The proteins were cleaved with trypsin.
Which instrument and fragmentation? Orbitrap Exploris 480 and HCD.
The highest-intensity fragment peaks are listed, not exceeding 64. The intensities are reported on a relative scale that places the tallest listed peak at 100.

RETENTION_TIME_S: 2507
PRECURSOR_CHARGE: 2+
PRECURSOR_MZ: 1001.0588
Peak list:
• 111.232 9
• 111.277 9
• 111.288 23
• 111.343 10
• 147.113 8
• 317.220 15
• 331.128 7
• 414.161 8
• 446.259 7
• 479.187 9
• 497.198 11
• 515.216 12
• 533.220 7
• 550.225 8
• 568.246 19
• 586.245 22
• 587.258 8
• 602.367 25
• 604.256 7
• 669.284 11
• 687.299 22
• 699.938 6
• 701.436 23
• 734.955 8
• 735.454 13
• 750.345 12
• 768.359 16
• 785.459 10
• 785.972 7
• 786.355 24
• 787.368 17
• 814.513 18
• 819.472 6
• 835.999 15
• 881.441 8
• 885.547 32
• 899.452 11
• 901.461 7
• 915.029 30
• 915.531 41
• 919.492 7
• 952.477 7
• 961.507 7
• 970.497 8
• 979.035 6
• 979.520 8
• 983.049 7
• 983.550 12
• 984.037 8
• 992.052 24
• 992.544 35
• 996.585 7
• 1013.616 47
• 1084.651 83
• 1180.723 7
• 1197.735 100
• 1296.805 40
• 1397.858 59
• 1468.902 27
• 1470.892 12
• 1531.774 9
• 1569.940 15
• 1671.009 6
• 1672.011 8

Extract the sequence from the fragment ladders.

With m/z 1001.0588 and charge 2+, the precursor has a neutral mass of 2000.103 Da.

Starting from water plus a proton (19.018), the y series reads from the C-terminus:
y1 147.113: +128.095 = K
y3 317.220: +170.107 = a gap that could be A + V, or G + L/I
y4 446.259: +129.039 = E
y5 602.367: +156.108 = R
y6 701.436: +99.069 = V
y7 814.513: +113.077 = L/I
y8 885.547: +71.034 = A
y9 1013.616: +128.069 = Q
y10 1084.651: +71.035 = A
y11 1197.735: +113.084 = L/I
y12 1296.805: +99.070 = V
y13 1397.858: +101.053 = T
y14 1468.902: +71.044 = A
y15 1569.940: +101.038 = T
Last y -> MH+ (whole peptide): 431.17 = a stretch of undetermined residues

Take a proton (1.007) as the start and read the b series from the N-terminus:
b? 331.128: +330.121 = a stretch of undetermined residues
b? 533.220: +202.092 = a gap that could be A + M, or C + V, or T + T
b? 604.256: +71.036 = A

Given the precursor mass, the b ion at 331.128 and the y ion at 1569.940 break bonds that are 101.05 apart: T

Together the steps give [gap 330.121]TTATVLAQALVRE[gap 170.107]K, with each open stretch written as its mass. Each L may be isoleucine.

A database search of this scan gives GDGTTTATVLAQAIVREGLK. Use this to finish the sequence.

- GDGT: calculated 330.118, observed 330.121
- GL: calculated 170.106, observed 170.107
Calculated mass 2000.090 Da; observed 2000.103 Da.

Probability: 0.99
Marked peaks: y(1) 147.11, y(3) 317.22, b(4) 331.13, b(5)-H2O 414.16, y(4) 446.26, b(6)-H2O 515.22, b(6) 533.22, b(7)-H2O 586.25, y(5) 602.37, b(7) 604.26, b(8)-H2O 687.30, y(6) 701.44, y(14)^2 734.96, y(14)^2 iso1 735.45, y(15)^2 785.46, b(9)-H2O 786.36, y(7) 814.51, y(16)^2 836.00, y(8) 885.55, b(10)-H2O 899.45, y(18)^2 915.03, y(18)^2 iso1 915.53, b(19)-NH3^2 919.49, b(11)-H2O 970.50, parent-H2O^2 992.05, parent-NH3^2 992.54, y(9)-NH3 996.59, y(9) 1013.62, y(10) 1084.65, y(11)-NH3 1180.72, y(11) 1197.74, y(12) 1296.81, y(13) 1397.86, y(14) 1468.90, y(15) 1569.94, y(16) 1671.01, y(16) iso1 1672.01